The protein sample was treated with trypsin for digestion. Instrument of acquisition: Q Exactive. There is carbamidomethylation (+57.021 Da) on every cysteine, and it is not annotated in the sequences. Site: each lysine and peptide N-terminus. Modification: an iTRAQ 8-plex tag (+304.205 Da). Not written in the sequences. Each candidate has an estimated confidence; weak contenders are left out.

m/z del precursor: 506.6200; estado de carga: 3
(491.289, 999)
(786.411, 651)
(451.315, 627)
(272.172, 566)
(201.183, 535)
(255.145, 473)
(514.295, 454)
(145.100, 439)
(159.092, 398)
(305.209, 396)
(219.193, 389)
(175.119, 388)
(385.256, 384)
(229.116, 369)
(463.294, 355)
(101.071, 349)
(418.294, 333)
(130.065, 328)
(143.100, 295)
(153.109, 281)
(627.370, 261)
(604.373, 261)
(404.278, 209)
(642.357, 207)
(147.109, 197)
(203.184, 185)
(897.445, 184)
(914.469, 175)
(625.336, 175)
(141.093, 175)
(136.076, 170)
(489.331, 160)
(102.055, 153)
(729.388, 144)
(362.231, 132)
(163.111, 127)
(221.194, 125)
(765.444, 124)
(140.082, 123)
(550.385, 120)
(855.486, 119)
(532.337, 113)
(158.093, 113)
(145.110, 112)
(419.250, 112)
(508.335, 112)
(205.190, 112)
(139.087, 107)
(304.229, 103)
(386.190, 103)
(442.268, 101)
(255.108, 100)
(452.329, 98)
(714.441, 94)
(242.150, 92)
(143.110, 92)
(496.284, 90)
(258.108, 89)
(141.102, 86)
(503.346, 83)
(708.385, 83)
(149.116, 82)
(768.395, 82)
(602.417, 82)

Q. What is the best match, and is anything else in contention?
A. WLQGSQELPR
Est. probability: 90%

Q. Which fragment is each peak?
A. [(101.071, "Q immonium"), (102.055, "E immonium"), (158.093, "y1-NH3"), (159.092, "W immonium"), (175.119, "y1"), (242.150, "internal LQ"), (255.145, "y2-NH3"), (258.108, "internal QE"), (272.172, "y2"), (385.256, "y3"), (463.294, "a1"), (491.289, "b1"), (496.284, "y4-H2O"), (514.295, "y4"), (604.373, "b2"), (625.336, "y5-NH3"), (642.357, "y5"), (729.388, "y6"), (768.395, "y7-H2O"), (786.411, "y7"), (897.445, "y8-NH3"), (914.469, "y8")]

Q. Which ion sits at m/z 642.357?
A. That peak, m/z 642.357, is y5: the last 5 residues (QELPR), charge 1+.